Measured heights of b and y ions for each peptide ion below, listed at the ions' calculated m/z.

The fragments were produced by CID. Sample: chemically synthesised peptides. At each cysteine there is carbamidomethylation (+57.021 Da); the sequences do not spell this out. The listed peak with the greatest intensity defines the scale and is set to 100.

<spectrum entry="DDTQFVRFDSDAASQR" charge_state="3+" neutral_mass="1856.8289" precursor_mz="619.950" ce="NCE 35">
<data>
<ion Mz="175.12" ab="1" annotation="y1+"/>
<ion Mz="231.06" ab="4" annotation="b2+"/>
<ion Mz="231.13" ab="4" annotation="y4++"/>
<ion Mz="266.65" ab="1" annotation="y5++"/>
<ion Mz="303.18" ab="4" annotation="y2+"/>
<ion Mz="324.16" ab="1" annotation="y6++"/>
<ion Mz="332.11" ab="6" annotation="b3+"/>
<ion Mz="367.68" ab="3" annotation="y7++"/>
<ion Mz="390.21" ab="34" annotation="y3+"/>
<ion Mz="425.19" ab="2" annotation="y8++"/>
<ion Mz="431.71" ab="5" annotation="b7++"/>
<ion Mz="460.17" ab="6" annotation="b4+"/>
<ion Mz="461.25" ab="52" annotation="y4+"/>
<ion Mz="498.72" ab="4" annotation="y9++"/>
<ion Mz="505.24" ab="2" annotation="b8++"/>
<ion Mz="532.28" ab="28" annotation="y5+"/>
<ion Mz="562.75" ab="25" annotation="b9++"/>
<ion Mz="576.77" ab="50" annotation="y10++"/>
<ion Mz="606.27" ab="8" annotation="b10++"/>
<ion Mz="607.24" ab="9" annotation="b5+"/>
<ion Mz="626.31" ab="14" annotation="y11++"/>
<ion Mz="647.31" ab="16" annotation="y6+"/>
<ion Mz="663.78" ab="16" annotation="b11++"/>
<ion Mz="699.84" ab="100" annotation="y12++"/>
<ion Mz="706.30" ab="22" annotation="b6+"/>
<ion Mz="734.34" ab="48" annotation="y7+"/>
<ion Mz="734.82" ab="48" annotation="b13++"/>
<ion Mz="763.87" ab="29" annotation="y13++"/>
<ion Mz="778.34" ab="9" annotation="b14++"/>
<ion Mz="814.39" ab="26" annotation="y14++"/>
<ion Mz="842.37" ab="2" annotation="b15++"/>
<ion Mz="849.37" ab="5" annotation="y8+"/>
<ion Mz="862.41" ab="9" annotation="b7+"/>
<ion Mz="871.91" ab="1" annotation="y15++"/>
<ion Mz="996.44" ab="5" annotation="y9+"/>
<ion Mz="1009.47" ab="2" annotation="b8+"/>
<ion Mz="1124.50" ab="3" annotation="b9+"/>
<ion Mz="1152.54" ab="1" annotation="y10+"/>
<ion Mz="1211.53" ab="1" annotation="b10+"/>
<ion Mz="1251.61" ab="1" annotation="y11+"/>
<ion Mz="1326.56" ab="1" annotation="b11+"/>
</data>
</spectrum>

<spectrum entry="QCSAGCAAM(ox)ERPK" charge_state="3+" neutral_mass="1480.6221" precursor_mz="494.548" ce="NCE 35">
<data>
<ion Mz="147.11" ab="1" annotation="y1+"/>
<ion Mz="200.64" ab="1" annotation="y3++"/>
<ion Mz="244.17" ab="7" annotation="y2+"/>
<ion Mz="265.16" ab="1" annotation="y4++"/>
<ion Mz="289.10" ab="2" annotation="b2+"/>
<ion Mz="338.68" ab="3" annotation="y5++"/>
<ion Mz="374.19" ab="3" annotation="y6++"/>
<ion Mz="376.13" ab="1" annotation="b3+"/>
<ion Mz="400.27" ab="3" annotation="y3+"/>
<ion Mz="409.71" ab="5" annotation="y7++"/>
<ion Mz="504.19" ab="1" annotation="b5+"/>
<ion Mz="518.24" ab="52" annotation="y9++"/>
<ion Mz="529.31" ab="1" annotation="y4+"/>
<ion Mz="553.76" ab="17" annotation="y10++"/>
<ion Mz="597.27" ab="100" annotation="y11++"/>
<ion Mz="619.74" ab="2" annotation="b11++"/>
<ion Mz="664.22" ab="1" annotation="b6+"/>
<ion Mz="668.27" ab="2" annotation="b12++"/>
<ion Mz="676.34" ab="3" annotation="y5+"/>
<ion Mz="677.29" ab="4" annotation="y12++"/>
<ion Mz="735.25" ab="1" annotation="b7+"/>
<ion Mz="747.38" ab="1" annotation="y6+"/>
<ion Mz="806.29" ab="1" annotation="b8+"/>
<ion Mz="818.42" ab="1" annotation="y7+"/>
<ion Mz="1035.47" ab="1" annotation="y9+"/>
<ion Mz="1082.37" ab="1" annotation="b10+"/>
</data>
</spectrum>

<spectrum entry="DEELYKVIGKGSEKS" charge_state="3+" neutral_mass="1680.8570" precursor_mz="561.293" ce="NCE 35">
<data>
<ion Mz="182.10" ab="2" annotation="y3++"/>
<ion Mz="234.14" ab="4" annotation="y2+"/>
<ion Mz="245.08" ab="36" annotation="b2+"/>
<ion Mz="254.12" ab="1" annotation="y5++"/>
<ion Mz="318.17" ab="2" annotation="y6++"/>
<ion Mz="346.68" ab="7" annotation="y7++"/>
<ion Mz="363.19" ab="1" annotation="y3+"/>
<ion Mz="374.12" ab="25" annotation="b3+"/>
<ion Mz="389.68" ab="2" annotation="b6++"/>
<ion Mz="403.22" ab="8" annotation="y8++"/>
<ion Mz="439.22" ab="3" annotation="b7++"/>
<ion Mz="450.22" ab="4" annotation="y4+"/>
<ion Mz="452.76" ab="9" annotation="y9++"/>
<ion Mz="487.20" ab="11" annotation="b4+"/>
<ion Mz="495.76" ab="3" annotation="b8++"/>
<ion Mz="507.24" ab="25" annotation="y5+"/>
<ion Mz="524.27" ab="3" annotation="b9++"/>
<ion Mz="588.32" ab="8" annotation="b10++"/>
<ion Mz="598.34" ab="58" annotation="y11++"/>
<ion Mz="616.83" ab="2" annotation="b11++"/>
<ion Mz="635.34" ab="4" annotation="y6+"/>
<ion Mz="650.27" ab="10" annotation="b5+"/>
<ion Mz="654.88" ab="38" annotation="y12++"/>
<ion Mz="660.35" ab="2" annotation="b12++"/>
<ion Mz="692.36" ab="33" annotation="y7+"/>
<ion Mz="719.40" ab="76" annotation="y13++"/>
<ion Mz="778.36" ab="5" annotation="b6+"/>
<ion Mz="783.92" ab="2" annotation="y14++"/>
<ion Mz="788.91" ab="100" annotation="b14++"/>
<ion Mz="805.44" ab="10" annotation="y8+"/>
<ion Mz="877.43" ab="27" annotation="b7+"/>
<ion Mz="904.51" ab="8" annotation="y9+"/>
<ion Mz="990.51" ab="10" annotation="b8+"/>
<ion Mz="1032.60" ab="2" annotation="y10+"/>
<ion Mz="1047.54" ab="3" annotation="b9+"/>
<ion Mz="1175.63" ab="1" annotation="b10+"/>
<ion Mz="1195.67" ab="1" annotation="y11+"/>
<ion Mz="1232.65" ab="1" annotation="b11+"/>
<ion Mz="1319.68" ab="1" annotation="b12+"/>
<ion Mz="1448.73" ab="1" annotation="b13+"/>
</data>
</spectrum>

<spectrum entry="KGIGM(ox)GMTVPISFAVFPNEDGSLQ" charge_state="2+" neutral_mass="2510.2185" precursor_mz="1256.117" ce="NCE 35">
<data>
<ion Mz="404.21" ab="1" annotation="y4+"/>
<ion Mz="503.26" ab="2" annotation="b5+"/>
<ion Mz="519.24" ab="2" annotation="y5+"/>
<ion Mz="560.29" ab="1" annotation="b6+"/>
<ion Mz="648.28" ab="3" annotation="y6+"/>
<ion Mz="668.34" ab="2" annotation="b13++"/>
<ion Mz="691.33" ab="3" annotation="b7+"/>
<ion Mz="753.40" ab="2" annotation="b15++"/>
<ion Mz="762.33" ab="5" annotation="y7+"/>
<ion Mz="792.37" ab="5" annotation="b8+"/>
<ion Mz="859.38" ab="84" annotation="y8+"/>
<ion Mz="875.46" ab="2" annotation="b17++"/>
<ion Mz="891.44" ab="57" annotation="b9+"/>
<ion Mz="932.48" ab="4" annotation="b18++"/>
<ion Mz="988.50" ab="10" annotation="b10+"/>
<ion Mz="1006.45" ab="96" annotation="y9+"/>
<ion Mz="1054.51" ab="11" annotation="b20++"/>
<ion Mz="1101.58" ab="22" annotation="b11+"/>
<ion Mz="1105.52" ab="13" annotation="y10+"/>
<ion Mz="1126.54" ab="23" annotation="b22++"/>
<ion Mz="1176.55" ab="23" annotation="y11+"/>
<ion Mz="1183.08" ab="61" annotation="b23++"/>
<ion Mz="1188.61" ab="11" annotation="b12+"/>
<ion Mz="1323.62" ab="7" annotation="y12+"/>
<ion Mz="1335.68" ab="17" annotation="b13+"/>
<ion Mz="1406.72" ab="17" annotation="b14+"/>
<ion Mz="1410.65" ab="11" annotation="y13+"/>
<ion Mz="1505.79" ab="100" annotation="b15+"/>
<ion Mz="1523.74" ab="5" annotation="y14+"/>
<ion Mz="1620.79" ab="55" annotation="y15+"/>
<ion Mz="1652.85" ab="91" annotation="b16+"/>
<ion Mz="1719.86" ab="4" annotation="y16+"/>
<ion Mz="1749.91" ab="3" annotation="b17+"/>
<ion Mz="1820.91" ab="1" annotation="y17+"/>
<ion Mz="1863.95" ab="4" annotation="b18+"/>
<ion Mz="1951.95" ab="1" annotation="y18+"/>
<ion Mz="1992.99" ab="3" annotation="b19+"/>
</data>
</spectrum>

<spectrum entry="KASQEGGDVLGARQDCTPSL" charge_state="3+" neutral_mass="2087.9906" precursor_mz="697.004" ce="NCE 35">
<data>
<ion Mz="219.13" ab="1" annotation="y2+"/>
<ion Mz="272.64" ab="1" annotation="b5++"/>
<ion Mz="316.19" ab="15" annotation="y3+"/>
<ion Mz="387.17" ab="1" annotation="b8++"/>
<ion Mz="415.23" ab="1" annotation="b4+"/>
<ion Mz="417.23" ab="3" annotation="y4+"/>
<ion Mz="493.25" ab="1" annotation="b10++"/>
<ion Mz="524.25" ab="1" annotation="y9++"/>
<ion Mz="544.27" ab="1" annotation="b5+"/>
<ion Mz="552.76" ab="1" annotation="y10++"/>
<ion Mz="557.28" ab="1" annotation="b12++"/>
<ion Mz="577.27" ab="1" annotation="y5+"/>
<ion Mz="609.30" ab="1" annotation="y11++"/>
<ion Mz="635.33" ab="3" annotation="b13++"/>
<ion Mz="658.32" ab="1" annotation="b7+"/>
<ion Mz="658.84" ab="1" annotation="y12++"/>
<ion Mz="716.35" ab="1" annotation="y13++"/>
<ion Mz="756.87" ab="3" annotation="b15++"/>
<ion Mz="773.34" ab="1" annotation="b8+"/>
<ion Mz="773.37" ab="1" annotation="y15++"/>
<ion Mz="820.35" ab="1" annotation="y7+"/>
<ion Mz="836.89" ab="14" annotation="b16++"/>
<ion Mz="837.89" ab="2" annotation="y16++"/>
<ion Mz="872.41" ab="1" annotation="b9+"/>
<ion Mz="887.41" ab="100" annotation="b17++"/>
<ion Mz="945.44" ab="1" annotation="y18++"/>
<ion Mz="976.45" ab="1" annotation="y8+"/>
<ion Mz="979.46" ab="7" annotation="b19++"/>
<ion Mz="980.96" ab="1" annotation="y19++"/>
<ion Mz="985.49" ab="1" annotation="b10+"/>
<ion Mz="1047.49" ab="1" annotation="y9+"/>
<ion Mz="1104.51" ab="1" annotation="y10+"/>
<ion Mz="1217.59" ab="1" annotation="y11+"/>
</data>
</spectrum>

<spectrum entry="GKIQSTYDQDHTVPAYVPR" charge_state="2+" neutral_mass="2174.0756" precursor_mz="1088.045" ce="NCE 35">
<data>
<ion Mz="371.24" ab="2" annotation="y3+"/>
<ion Mz="427.27" ab="1" annotation="b4+"/>
<ion Mz="514.30" ab="1" annotation="b5+"/>
<ion Mz="534.30" ab="2" annotation="y4+"/>
<ion Mz="577.80" ab="1" annotation="y10++"/>
<ion Mz="605.34" ab="2" annotation="y5+"/>
<ion Mz="615.35" ab="1" annotation="b6+"/>
<ion Mz="699.34" ab="1" annotation="y12++"/>
<ion Mz="702.39" ab="100" annotation="y6+"/>
<ion Mz="778.41" ab="1" annotation="b7+"/>
<ion Mz="801.46" ab="14" annotation="y7+"/>
<ion Mz="821.40" ab="1" annotation="b15++"/>
<ion Mz="831.40" ab="1" annotation="y14++"/>
<ion Mz="893.44" ab="15" annotation="b8+"/>
<ion Mz="902.51" ab="12" annotation="y8+"/>
<ion Mz="938.94" ab="3" annotation="y16++"/>
<ion Mz="952.46" ab="1" annotation="b17++"/>
<ion Mz="995.49" ab="11" annotation="y17++"/>
<ion Mz="1000.99" ab="1" annotation="b18++"/>
<ion Mz="1021.49" ab="6" annotation="b9+"/>
<ion Mz="1039.57" ab="33" annotation="y9+"/>
<ion Mz="1059.53" ab="1" annotation="y18++"/>
<ion Mz="1136.52" ab="19" annotation="b10+"/>
<ion Mz="1154.60" ab="6" annotation="y10+"/>
<ion Mz="1273.58" ab="7" annotation="b11+"/>
<ion Mz="1282.65" ab="18" annotation="y11+"/>
<ion Mz="1374.63" ab="7" annotation="b12+"/>
<ion Mz="1397.68" ab="7" annotation="y12+"/>
<ion Mz="1473.70" ab="50" annotation="b13+"/>
<ion Mz="1560.74" ab="5" annotation="y13+"/>
<ion Mz="1570.75" ab="1" annotation="b14+"/>
<ion Mz="1641.79" ab="1" annotation="b15+"/>
<ion Mz="1661.79" ab="3" annotation="y14+"/>
<ion Mz="1748.82" ab="4" annotation="y15+"/>
<ion Mz="1804.85" ab="3" annotation="b16+"/>
<ion Mz="1876.88" ab="1" annotation="y16+"/>
<ion Mz="1903.92" ab="5" annotation="b17+"/>
<ion Mz="1989.97" ab="1" annotation="y17+"/>
</data>
</spectrum>